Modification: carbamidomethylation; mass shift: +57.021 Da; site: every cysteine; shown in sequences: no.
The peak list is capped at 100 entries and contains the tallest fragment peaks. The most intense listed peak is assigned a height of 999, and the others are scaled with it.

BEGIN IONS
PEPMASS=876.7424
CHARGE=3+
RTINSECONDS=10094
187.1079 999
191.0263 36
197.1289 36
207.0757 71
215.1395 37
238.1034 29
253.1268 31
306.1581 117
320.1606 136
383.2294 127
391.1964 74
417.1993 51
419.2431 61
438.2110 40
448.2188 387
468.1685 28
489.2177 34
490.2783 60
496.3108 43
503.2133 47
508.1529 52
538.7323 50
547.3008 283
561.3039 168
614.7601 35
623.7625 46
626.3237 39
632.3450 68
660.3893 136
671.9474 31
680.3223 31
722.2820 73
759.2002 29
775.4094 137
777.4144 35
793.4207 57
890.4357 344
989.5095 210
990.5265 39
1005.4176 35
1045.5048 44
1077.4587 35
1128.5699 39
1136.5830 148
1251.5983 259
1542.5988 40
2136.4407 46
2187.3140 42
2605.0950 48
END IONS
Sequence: ITTCMDPWATSIDFVDDLGAIMR (99%)
Mods: only the fixed ones; Monoisotopic mass: 2627.2070 Da; Mass error: -0.6 ppm; Backbone bonds with an ion: 13 of 22; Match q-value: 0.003; Protein match: Uncharacterized protein (NEMVEDRAFT_v1g208016, A7S7J3); Organism: Nematostella vectensis; Measured neutral mass: 2627.205 Da; Residues whose order the peaks leave open: I1-T2, T3-D6, P7-W8, A9-I12, M22-R23
Labelled peaks: 890.44: y8; 547.30: y5; 1251.60: y11; 989.51: y9; 1136.58: y10; 775.41: y7; 660.39: y6; 306.16: y2; 722.28: b6; 419.24: y3; 490.28: y4; 508.15: TCMD internal; 417.20: TSID internal; 215.14: b2; 197.13: b2-H2O; 1005.42: b8

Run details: This sample is of Nematostella vectensis origin. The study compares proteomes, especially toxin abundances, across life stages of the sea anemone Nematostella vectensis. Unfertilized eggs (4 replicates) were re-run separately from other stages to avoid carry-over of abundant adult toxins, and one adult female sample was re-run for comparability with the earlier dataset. Digested with trypsin. Note that the data were acquired on Q Exactive with HCD fragmentation.